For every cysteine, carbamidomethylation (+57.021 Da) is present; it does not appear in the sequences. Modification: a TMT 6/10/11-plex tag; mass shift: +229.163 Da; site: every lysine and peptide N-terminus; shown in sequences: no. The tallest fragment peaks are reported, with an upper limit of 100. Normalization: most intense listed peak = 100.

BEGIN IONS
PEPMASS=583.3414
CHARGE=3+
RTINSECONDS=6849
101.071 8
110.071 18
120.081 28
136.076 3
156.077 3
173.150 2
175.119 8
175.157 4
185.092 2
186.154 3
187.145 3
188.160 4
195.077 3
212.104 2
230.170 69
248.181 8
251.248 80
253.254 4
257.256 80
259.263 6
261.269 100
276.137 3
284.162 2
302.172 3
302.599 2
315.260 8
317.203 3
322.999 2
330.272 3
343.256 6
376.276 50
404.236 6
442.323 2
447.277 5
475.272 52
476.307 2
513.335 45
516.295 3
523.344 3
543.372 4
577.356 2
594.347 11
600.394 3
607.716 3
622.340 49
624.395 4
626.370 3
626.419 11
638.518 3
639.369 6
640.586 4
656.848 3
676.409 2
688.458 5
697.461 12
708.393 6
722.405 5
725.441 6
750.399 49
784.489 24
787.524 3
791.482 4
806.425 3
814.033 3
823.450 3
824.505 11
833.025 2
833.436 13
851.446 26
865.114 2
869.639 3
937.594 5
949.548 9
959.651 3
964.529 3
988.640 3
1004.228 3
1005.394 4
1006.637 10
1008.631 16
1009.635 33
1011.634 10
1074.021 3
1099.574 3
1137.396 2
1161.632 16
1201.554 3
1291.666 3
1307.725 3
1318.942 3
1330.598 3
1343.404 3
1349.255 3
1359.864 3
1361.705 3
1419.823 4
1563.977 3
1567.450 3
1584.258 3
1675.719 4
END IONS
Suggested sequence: SSAFQTISALHK
Confidence in the match: 0.99
Modifications: only the fixed ones | Mass error: -0.6 ppm | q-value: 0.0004 | Order not fixed by the main ion series: none
Assignments:
* 376.276 = y1
* 513.335 = y2
* 626.419 = y3
* 697.461 = y4
* 784.489 = y5
* 317.203 = b1
* 404.236 = b2
* 475.272 = b3
* 622.340 = b4
* 750.399 = b5
* 851.446 = b6
* 964.529 = b7
* 833.436 = b6-H2O
* 447.277 = a3
* 594.347 = a4
* 722.405 = a5
* 823.450 = a6
* 284.162 = internal TIS-H2O
* 302.172 = internal TIS
* 101.071 = imm(Q)
* 110.071 = imm(H)
* 120.081 = imm(F)
* 230.170 = cleaved tag

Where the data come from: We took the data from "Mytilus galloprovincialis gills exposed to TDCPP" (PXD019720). The sample derives from Mytilus galloprovincialis. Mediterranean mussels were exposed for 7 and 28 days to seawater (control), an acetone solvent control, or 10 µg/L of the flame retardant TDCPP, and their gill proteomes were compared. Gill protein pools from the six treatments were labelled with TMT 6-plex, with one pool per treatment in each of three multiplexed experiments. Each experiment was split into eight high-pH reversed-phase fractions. Recorded for this sample: run type: fraction series; material: gills; mixed conditions: control, solvent control (acetone) and TDCPP 10 µg/L at 7 and 28 days; extract: high pH reversed-phase peptide fraction; fraction: fraction 8. The protein sample was treated with trypsin for digestion. The data come from LTQ Orbitrap Elite.